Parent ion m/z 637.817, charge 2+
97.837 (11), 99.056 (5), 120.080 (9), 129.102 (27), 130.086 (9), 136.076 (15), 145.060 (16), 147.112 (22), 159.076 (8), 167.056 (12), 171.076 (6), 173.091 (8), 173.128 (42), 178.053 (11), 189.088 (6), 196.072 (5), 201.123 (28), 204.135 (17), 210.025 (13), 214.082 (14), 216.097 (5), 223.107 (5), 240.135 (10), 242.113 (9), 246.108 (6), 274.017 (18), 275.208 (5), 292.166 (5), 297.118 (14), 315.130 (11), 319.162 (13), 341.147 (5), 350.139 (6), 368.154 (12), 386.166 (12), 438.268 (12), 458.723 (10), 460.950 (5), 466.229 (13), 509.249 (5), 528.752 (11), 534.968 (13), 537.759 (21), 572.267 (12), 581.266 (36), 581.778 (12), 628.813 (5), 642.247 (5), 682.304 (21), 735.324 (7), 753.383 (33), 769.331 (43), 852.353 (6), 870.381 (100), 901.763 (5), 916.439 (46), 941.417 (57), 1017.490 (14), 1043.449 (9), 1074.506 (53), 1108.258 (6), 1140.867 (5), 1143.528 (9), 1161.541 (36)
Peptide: LSGTYDAEYKK
Probability correct: 99%
Not ruled out: none found
Modifications: none | Formula: C57H87N13O20 | Calculated monoisotopic mass: 1273.6190 Da | Explained intensity: 48% | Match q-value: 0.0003 | Residues the ladder does not order: D6-E8
Interpreted peaks: 1074.506 y9, 916.439 y7, 173.128 a2, 1161.541 y10, 581.266 y10(2+), 753.383 y6, 201.123 b2, 129.102 y1-H2O, 147.112 y1, 537.759 y9(2+), 145.060 int(SG), 136.076 immonium Y, 1017.490 y8, 572.267 y10-H2O(2+), 438.268 y3, 528.752 y9-H2O(2+), 240.135 b3-H2O, 458.723 y7(2+), 1143.528 y10-H2O, 130.086 y1-NH3, 159.076 int(GT), 246.108 int(SGT), 509.249 y8(2+), 628.813 precursor-H2O(2+), 275.208 y2, 292.166 int(YK)

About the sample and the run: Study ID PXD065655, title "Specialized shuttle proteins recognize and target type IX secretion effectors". The sample under study is from Flavobacterium johnsoniae. The sample: strain: CJ1827 (streptomycin-resistant derivative of ATCC 17061); material: cell lysate; medium: Casitone Yeast Extract (CYE); extract: anti-GFP co-immunoprecipitation after DSSO cross-linking. Cleaved with trypsin. MS instrument: Q Exactive Plus. Peaks come from MaxQuant's processed lists, in which most multiply charged fragments are given as 1+.